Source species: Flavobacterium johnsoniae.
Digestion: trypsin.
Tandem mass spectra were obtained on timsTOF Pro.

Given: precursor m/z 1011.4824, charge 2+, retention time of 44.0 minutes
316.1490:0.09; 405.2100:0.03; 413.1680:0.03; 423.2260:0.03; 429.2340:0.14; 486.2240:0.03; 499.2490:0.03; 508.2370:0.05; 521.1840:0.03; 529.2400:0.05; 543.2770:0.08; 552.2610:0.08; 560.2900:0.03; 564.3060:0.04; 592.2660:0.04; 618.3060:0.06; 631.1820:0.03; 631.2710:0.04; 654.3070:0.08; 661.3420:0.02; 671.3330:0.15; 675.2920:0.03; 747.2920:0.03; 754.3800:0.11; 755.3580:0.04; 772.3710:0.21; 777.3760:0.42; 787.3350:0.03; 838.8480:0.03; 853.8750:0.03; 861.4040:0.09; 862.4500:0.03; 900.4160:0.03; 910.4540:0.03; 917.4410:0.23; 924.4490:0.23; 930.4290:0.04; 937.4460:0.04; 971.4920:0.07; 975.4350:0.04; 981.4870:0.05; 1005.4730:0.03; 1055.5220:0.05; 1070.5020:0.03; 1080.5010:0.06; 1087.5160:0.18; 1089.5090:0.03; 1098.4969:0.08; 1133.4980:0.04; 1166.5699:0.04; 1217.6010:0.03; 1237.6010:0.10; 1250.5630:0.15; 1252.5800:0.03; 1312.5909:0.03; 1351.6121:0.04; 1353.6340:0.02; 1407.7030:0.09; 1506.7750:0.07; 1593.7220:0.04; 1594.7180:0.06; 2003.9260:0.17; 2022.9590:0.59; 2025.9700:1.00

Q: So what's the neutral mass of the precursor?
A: Computed: 2020.950 Da. Method: (m/z − 1.00728) × 2.

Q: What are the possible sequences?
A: SDLINQTYYFPQEEFK - 99%

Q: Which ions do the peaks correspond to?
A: b3 (316.15), y3-H2O (405.21), y3 (423.23), b4 (429.23), b5 (543.28), y4 (552.26), internal PQEEF (631.27), b6-NH3 (654.31), b6 (671.33), b7-H2O (754.38), b7-NH3 (755.36), b7 (772.37), y6 (777.38), y14^2 (910.45), b8-H2O (917.44), y7 (924.45), y8-NH3 (1070.50), b9-H2O (1080.50), y8 (1087.52), b9 (1098.50), y9 (1250.56), y10 (1351.61), y12 (1593.72), y12 iso1 (1594.72)

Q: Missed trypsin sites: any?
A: Missed sites: 0.

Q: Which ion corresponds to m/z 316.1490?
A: m/z 316.1490, ion b3, the first 3 residues (SDL), charge 1+.